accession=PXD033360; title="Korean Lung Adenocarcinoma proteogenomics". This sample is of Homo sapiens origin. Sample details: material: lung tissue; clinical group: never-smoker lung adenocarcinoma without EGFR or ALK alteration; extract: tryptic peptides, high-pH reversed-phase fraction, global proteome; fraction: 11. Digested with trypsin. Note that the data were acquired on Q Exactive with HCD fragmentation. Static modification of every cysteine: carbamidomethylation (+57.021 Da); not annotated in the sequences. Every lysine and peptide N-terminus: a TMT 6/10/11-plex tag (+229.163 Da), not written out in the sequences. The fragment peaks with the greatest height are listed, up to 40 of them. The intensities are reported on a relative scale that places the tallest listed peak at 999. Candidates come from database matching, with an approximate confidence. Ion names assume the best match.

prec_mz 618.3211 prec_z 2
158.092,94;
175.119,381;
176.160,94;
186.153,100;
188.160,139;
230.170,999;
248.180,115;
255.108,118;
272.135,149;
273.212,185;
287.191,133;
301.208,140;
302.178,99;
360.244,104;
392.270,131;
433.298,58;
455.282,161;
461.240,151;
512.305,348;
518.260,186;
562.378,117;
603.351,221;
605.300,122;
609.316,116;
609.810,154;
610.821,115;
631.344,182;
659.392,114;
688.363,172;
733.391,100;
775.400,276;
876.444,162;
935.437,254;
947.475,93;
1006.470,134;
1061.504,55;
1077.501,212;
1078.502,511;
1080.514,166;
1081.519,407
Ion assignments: 175.12 y1+; 605.30 y6+; 935.44 y9+; 301.21 b1+; 461.24 b2+; 518.26 b3+; 631.34 b4+; 688.36 b5+; 775.40 b6+; 876.44 b7+; 947.48 b8+; 158.09 y1-NH3+; 272.14 y2-NH3+; 273.21 a1+; 603.35 a4+; 609.32 parent-H2O++; 609.81 parent-NH3++; 230.17 whole tag
Interpretation: ACGIGSTANR, 0.99
Mods: only the fixed ones
Formula: C46[13C]4H87N16[15N]O17S
Cleavages seen: 9 of 9
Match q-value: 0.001
Source protein: Protein mono-ADP-ribosyltransferase PARP4 (PARP4, Q9UKK3)
Residues: 1001-1010
Organism: Homo sapiens
Precursor neutral mass: 1234.628 Da
Peptide ends: one end was not made by the enzyme
Residues the ladder does not order: none